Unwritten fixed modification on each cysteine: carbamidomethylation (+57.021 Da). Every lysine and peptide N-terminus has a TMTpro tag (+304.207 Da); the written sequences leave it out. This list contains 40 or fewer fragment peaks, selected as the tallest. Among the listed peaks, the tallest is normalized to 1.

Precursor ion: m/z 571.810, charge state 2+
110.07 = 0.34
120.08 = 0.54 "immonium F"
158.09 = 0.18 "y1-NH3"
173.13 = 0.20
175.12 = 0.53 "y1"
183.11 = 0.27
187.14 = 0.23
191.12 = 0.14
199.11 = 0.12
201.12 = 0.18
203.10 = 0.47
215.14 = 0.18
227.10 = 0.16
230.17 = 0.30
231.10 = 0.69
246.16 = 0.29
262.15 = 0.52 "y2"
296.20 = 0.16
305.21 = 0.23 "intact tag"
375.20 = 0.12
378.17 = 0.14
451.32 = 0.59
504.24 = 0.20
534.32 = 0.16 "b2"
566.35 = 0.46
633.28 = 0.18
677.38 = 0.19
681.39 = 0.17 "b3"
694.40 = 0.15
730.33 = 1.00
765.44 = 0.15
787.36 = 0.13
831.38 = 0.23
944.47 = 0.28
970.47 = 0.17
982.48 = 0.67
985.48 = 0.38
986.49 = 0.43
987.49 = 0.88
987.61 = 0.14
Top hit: TQFAESR, confident
Modified residues: only the fixed ones; Calculated monoisotopic mass: 1141.6052 Da; Intensity explained: 19%; Cleavages seen: 4 of 6; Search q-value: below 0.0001; Stretches of unproven order: T1-Q2, A4-E5

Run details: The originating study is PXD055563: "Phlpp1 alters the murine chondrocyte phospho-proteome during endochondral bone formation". The biological source of the sample is Mus musculus. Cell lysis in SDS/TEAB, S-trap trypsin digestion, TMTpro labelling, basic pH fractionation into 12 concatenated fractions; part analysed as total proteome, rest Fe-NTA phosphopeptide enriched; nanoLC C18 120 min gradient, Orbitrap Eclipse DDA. Experimental condition: material: chondrocytes; extract: total protein (unenriched); fraction: 09. Digestion enzyme: trypsin.